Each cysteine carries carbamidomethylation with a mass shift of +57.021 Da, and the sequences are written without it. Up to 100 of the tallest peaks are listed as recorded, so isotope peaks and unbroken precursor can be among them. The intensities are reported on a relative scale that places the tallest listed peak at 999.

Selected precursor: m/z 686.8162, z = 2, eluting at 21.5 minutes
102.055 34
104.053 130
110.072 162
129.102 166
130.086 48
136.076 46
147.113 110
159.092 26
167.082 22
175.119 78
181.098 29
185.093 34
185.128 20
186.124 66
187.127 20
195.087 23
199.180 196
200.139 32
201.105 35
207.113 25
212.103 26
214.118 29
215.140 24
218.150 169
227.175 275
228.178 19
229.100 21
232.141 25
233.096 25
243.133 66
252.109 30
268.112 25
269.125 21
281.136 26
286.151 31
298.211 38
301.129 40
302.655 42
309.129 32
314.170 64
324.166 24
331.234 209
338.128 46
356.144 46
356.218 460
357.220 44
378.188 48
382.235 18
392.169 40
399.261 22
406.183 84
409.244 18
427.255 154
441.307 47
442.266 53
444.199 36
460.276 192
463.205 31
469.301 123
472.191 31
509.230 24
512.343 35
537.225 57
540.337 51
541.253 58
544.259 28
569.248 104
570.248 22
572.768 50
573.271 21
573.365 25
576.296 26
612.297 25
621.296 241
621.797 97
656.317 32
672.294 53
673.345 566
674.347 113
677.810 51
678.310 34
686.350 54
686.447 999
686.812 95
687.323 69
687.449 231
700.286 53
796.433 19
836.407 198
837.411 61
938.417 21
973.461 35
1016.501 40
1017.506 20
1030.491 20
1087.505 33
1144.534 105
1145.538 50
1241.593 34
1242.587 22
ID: MPGGGHYPLACGR (high)
PTMs: only the fixed ones; Calculated monoisotopic mass: 1371.6176 Da; Explained intensity: 38%; Backbone bonds with an ion: 12 of 12; Protein: Phosphoglucomutase 2 (EmuJ_001087500, A0A068YF10); Measured neutral mass: 1371.618 Da; Order not fixed by the main ion series: none
Peak assignments: 673.345 (y6) | 621.296 (y12²⁺) | 836.407 (y7) | 110.072 (imm(H)) | 104.053 (imm(M)) | 674.347 (y6 isotope) | 1144.534 (y11) | 569.248 (PGGGHY internal) | 621.797 (y12²⁺ isotope) | 686.812 (precursor²⁺) | 406.183 (PGGGH internal) | 175.119 (y1) | 837.411 (y7 isotope) | 537.225 (b6) | 672.294 (a7) | 700.286 (b7) | 677.810 (precursor-H2O²⁺) | 1145.538 (y11 isotope) | 572.768 (y11²⁺) | 136.076 (imm(Y)) | 392.169 (y3) | 973.461 (y8) | 201.105 (a2) | 678.310 (precursor-H2O²⁺ isotope) | 1241.593 (y12) | 1087.505 (y10) | 656.317 (y6-NH3) | 309.129 (GGGH internal) | 463.205 (y4) | 252.109 (GGH internal) | 544.259 (y10²⁺) | 576.296 (y5) | 212.103 (PGG internal) | 232.141 (y2) | 268.112 (b3-H2O) | 509.230 (a6) | 570.248 (PGGGHY internal isotope) | 1242.587 (y12 isotope) | 269.125 (PGGG internal) | 229.100 (b2) | 573.271 (y11²⁺ isotope) | 1030.491 (y9)

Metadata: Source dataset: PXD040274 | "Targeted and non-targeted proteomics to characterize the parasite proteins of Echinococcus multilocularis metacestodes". Sampled organism(s): Echinococcus multilocularis. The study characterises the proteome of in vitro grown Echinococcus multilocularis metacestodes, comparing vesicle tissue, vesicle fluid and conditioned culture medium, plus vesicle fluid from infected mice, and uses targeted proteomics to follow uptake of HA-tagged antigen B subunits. The sample: material: metacestode vesicle tissue; method: nanoLC C18, Q Exactive, data-dependent label-free. Enzyme: trypsin. Fragmentation mode: HCD.